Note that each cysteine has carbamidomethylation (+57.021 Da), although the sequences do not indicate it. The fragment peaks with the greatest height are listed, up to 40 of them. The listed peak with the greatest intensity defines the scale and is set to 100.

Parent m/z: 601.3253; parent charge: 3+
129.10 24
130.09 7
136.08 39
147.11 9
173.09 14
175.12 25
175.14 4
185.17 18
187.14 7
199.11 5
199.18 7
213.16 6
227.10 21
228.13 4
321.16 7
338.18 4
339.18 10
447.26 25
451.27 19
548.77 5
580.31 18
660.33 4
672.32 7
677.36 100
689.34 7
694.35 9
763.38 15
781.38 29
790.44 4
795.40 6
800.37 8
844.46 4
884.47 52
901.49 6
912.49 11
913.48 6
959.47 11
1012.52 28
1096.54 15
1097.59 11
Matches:
1) VLTRPMADQLPEIYR - 99%
Modified residues: none
Theoretical neutral mass: 1800.9556 Da
Explained intensity: 60%
Backbone bonds with an ion: 8 of 14
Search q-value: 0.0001
Residues whose order the peaks leave open: V1-L2, T3-D8
Peak identities:
175.12	y1
338.18	y2
451.27	y3
580.31	y4
677.36	y5
339.18	y5++
790.44	y6
795.40	y13++
213.16	b2
884.47	b8
1012.52	b9
321.16	y2-NH3
660.33	y5-NH3
185.17	a2
199.11	int(PE-CO)
227.10	int(PE)
136.08	imm Y

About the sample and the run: The origin of the sample is Arabidopsis thaliana. Sample details: strain: Col-0; material: roots; treatment: naphthyl acetic acid; dose: 5 µM; time: 3 days after treatment (17 days growth); medium: 0.3x Murashige and Skoog, 1% sucrose, liquid; extract: anti-GFP co-immunoprecipitation of crosslinked microsomes. The peptides come from proteins digested with trypsin. Data were collected on Q Exactive.